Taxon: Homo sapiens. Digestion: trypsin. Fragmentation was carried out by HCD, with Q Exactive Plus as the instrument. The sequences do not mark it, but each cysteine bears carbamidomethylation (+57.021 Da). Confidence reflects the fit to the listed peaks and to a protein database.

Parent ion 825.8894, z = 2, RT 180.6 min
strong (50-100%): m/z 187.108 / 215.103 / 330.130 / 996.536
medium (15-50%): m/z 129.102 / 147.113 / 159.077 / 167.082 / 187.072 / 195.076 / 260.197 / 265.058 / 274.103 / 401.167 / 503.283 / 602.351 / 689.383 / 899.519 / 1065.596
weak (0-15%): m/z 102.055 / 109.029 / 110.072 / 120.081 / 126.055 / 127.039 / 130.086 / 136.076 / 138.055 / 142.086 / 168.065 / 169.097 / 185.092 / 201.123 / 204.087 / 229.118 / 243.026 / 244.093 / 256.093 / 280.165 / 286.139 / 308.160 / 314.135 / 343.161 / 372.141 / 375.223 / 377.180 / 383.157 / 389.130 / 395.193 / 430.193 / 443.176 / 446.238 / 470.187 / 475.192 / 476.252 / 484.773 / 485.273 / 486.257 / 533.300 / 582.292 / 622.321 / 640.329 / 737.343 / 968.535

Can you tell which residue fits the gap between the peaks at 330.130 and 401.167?
The interval measures 71.037 and matches alanine (A), residue mass 71.037.

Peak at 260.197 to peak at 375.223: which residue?
Observed 115.026, residue mass 115.027, matched to aspartate (D).

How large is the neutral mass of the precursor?
(m/z − 1.00728) × 2 = 1649.764 Da.

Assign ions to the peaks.
147.113 -> y1 +K | 260.197 -> y2 +L | 375.223 -> y3 +D | 503.283 -> y4 +Q | 602.351 -> y5 +V | 689.383 -> y6 +S | 899.519 -> y8 +PL | 582.292 -> y10^2+ +PS[Phospho] | 215.103 -> b2 +DV | 330.130 -> b3 +D | 401.167 -> b4 +A | 129.102 -> y1-H2O | 130.086 -> y1-NH3 | 485.273 -> y4-H2O | 486.257 -> y4-NH3 | 968.535 -> y9-H3PO4 | 484.773 -> y9-H3PO4^2+ | 1065.596 -> y10-H3PO4 | 533.300 -> y10-H3PO4^2+ | 383.157 -> b4-H2O | 470.187 -> b5-H2O | 187.108 -> a2 | 159.077 -> int(AS) | 167.082 -> int(SP-H2O) | 185.092 -> int(SP) | 187.072 -> int(DA) | 201.123 -> int(LS) | 229.118 -> int(DL) | 244.093 -> int(QD) | 256.093 -> int(DAS-H2O) | 265.058 -> int(PS[Phospho]) | 274.103 -> int(DAS) | 286.139 -> int(VDA) | 343.161 -> int(VQD) | 430.193 -> int(SVQD) | 475.192 -> int(PS[Phospho]PL) | 640.329 -> int(PLSVQD)

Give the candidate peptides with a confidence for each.
DVDASPS[Phospho]PLSVQDLK (0.99)

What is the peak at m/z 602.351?
m/z: 602.351 | Ion: y5 | Description: the last 5 residues (VQDLK), charge 1+

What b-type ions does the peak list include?
b2, b3 and b4.

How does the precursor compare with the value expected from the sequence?
The error is +5.6 ppm relative to the theoretical m/z of 825.8848.